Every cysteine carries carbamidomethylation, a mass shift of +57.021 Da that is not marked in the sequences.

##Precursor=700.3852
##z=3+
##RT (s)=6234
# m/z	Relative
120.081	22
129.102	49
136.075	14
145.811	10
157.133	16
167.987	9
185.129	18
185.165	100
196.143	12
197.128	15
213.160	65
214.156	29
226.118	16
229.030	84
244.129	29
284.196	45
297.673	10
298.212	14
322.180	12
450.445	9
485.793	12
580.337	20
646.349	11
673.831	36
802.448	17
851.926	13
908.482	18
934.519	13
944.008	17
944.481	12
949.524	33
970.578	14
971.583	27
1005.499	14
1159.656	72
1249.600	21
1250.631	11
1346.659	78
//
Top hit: VLALLDKPPFLTQLHSCF
Probability: 90%
Modifications: only the fixed ones
Elemental formula: C99H155N23O25S
Calculated mass: 2098.1285 Da
Mass error: +2.5 ppm
Share of listed intensity explained: 50%
Backbone bonds with an ion: 6 of 17
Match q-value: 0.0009
Order not fixed by the main ion series: V1-L2, L5-K7, P9-F10, L11-F18
Annotation: y8 at 1005.499, y10 +PF at 1249.600, y11 +P at 1346.659, y11(2+) at 673.831, y14(2+) +LDK at 851.926, y15(2+) +L at 908.482, y16(2+) +A at 944.008, b2 +VL at 213.160, b3 +A at 284.196, a2 at 185.165, int(LA-28) at 157.133, int(LA) at 185.129, int(DK) at 244.129, int(LAL) at 298.212, imm(F) at 120.081

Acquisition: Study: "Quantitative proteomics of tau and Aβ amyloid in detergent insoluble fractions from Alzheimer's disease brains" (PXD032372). In terms of species, the sample is from Homo sapiens. Conditions of this sample: material: frontal cortex; clinical group: Alzheimer's disease. Proteins were digested with trypsin. Instrument: Orbitrap Eclipse (fragmentation by HCD).